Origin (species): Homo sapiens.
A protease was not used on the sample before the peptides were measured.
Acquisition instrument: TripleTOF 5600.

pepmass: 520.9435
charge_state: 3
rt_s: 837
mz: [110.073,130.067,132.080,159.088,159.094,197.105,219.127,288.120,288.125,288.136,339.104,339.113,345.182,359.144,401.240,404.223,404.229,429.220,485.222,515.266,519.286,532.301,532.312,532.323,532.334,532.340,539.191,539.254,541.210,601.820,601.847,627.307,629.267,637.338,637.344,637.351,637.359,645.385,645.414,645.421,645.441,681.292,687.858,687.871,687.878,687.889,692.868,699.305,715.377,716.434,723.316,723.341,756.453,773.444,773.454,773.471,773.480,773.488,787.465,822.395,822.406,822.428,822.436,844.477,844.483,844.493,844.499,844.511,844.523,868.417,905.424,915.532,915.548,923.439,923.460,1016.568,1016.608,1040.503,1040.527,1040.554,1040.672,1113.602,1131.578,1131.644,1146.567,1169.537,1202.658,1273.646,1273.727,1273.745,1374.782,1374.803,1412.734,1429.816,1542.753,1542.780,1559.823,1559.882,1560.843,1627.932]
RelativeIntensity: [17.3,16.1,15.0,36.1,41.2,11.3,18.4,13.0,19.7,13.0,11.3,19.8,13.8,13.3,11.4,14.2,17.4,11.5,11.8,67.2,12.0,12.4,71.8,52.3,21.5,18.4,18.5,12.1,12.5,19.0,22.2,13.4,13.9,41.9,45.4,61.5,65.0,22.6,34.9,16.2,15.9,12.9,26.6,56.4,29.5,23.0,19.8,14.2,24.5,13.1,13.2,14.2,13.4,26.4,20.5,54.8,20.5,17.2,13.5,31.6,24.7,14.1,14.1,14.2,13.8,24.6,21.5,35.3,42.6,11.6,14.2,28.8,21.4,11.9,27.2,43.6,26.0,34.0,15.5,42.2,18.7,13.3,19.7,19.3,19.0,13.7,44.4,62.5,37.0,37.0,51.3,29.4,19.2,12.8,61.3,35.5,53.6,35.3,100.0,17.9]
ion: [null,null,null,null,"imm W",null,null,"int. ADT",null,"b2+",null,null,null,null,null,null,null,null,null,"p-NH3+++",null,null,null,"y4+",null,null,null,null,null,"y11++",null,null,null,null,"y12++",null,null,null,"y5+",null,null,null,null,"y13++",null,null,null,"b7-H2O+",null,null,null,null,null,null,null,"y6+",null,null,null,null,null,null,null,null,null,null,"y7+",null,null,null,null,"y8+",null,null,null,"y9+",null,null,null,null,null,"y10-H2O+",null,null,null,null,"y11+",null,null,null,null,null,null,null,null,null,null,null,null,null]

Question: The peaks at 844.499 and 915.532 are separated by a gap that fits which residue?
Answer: It works out to 71.033, which fits alanine (A) (residue mass 71.037).

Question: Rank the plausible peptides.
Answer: WTAADTAAQITQRK
Certainty: confident

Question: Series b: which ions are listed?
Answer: b2.